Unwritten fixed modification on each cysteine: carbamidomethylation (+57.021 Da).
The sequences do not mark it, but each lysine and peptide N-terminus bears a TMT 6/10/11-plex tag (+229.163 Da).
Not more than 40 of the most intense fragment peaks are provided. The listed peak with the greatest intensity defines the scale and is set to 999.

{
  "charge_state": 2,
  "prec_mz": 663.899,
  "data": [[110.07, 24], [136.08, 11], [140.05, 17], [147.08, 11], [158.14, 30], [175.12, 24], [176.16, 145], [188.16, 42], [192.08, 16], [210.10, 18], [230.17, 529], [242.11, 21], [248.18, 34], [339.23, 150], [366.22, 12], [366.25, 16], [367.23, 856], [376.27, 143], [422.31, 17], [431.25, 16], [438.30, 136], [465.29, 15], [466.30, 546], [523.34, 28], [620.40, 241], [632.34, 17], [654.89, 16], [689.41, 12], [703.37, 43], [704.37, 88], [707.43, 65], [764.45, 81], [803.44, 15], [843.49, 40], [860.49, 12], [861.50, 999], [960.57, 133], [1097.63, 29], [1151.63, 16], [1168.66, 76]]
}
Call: HVPGSPFK, high
Molecular formula: C57[13C]8H101N13[15N]2O14; Protein: Calponin-homology (CH) domain-containing protein (NEMVEDRAFT_v1g239614, A7RNL3); Precursor neutral mass: 1325.783 Da
Assignments:
376.27 y1
523.34 y2
620.40 y3
707.43 y4
764.45 y5
861.50 y6
431.25 y6++
960.57 y7
367.23 b1
466.30 b2
689.41 y4-H2O
843.49 y6-H2O
339.23 a1
438.30 a2
654.89 precursor-H2O++
242.11 internal-PGS
110.07 immonium H
230.17 intact tag

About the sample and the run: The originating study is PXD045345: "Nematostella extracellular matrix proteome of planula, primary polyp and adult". The origin of the sample is Nematostella vectensis. Sample details: material: decellularized mesoglea (extracellular matrix). The peptides result from digestion with trypsin. Spectra were acquired on Q Exactive.